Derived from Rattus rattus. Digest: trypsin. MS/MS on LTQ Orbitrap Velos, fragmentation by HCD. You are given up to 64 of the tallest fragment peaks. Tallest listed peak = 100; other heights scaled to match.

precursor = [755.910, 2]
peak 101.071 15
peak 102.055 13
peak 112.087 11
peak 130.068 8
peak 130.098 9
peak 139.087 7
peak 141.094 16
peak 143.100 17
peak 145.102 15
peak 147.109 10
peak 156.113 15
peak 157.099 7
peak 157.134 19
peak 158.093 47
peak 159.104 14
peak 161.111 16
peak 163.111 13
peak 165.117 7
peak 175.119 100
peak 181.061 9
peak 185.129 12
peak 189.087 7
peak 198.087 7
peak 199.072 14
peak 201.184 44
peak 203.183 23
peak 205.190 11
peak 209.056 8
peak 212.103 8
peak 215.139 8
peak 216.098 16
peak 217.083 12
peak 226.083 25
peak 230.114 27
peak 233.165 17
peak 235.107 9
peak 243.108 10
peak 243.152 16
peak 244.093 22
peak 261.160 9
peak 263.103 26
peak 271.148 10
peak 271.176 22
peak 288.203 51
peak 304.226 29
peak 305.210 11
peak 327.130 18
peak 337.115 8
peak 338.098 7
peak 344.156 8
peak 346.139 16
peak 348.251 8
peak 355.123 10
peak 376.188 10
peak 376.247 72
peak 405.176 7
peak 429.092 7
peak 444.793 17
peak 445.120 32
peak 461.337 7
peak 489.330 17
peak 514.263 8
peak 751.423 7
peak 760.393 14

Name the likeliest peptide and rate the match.
(+304.21)-ALFDTQNELR - 99%

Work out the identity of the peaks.
mz,ion
101.071,Q immonium
102.055,E immonium
112.087,R-17 immonium
158.093,y1-17
175.119,y1
271.176,y2-17
288.203,y2
305.210,whole tag
344.156,internal-TQN
348.251,a1
376.188,internal-LFD
376.247,b1
461.337,a2
489.330,b2
514.263,y4-17
751.423,b4
760.393,y6

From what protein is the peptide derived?
Bifunctional heparan sulfate N-deacetylase/N-sulfotransferase 1 (Ndst1, Q02353, Rattus norvegicus), residues 337 to 346.

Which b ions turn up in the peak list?
b1, b2 and b4.

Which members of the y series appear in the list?
y1, y2 and y6.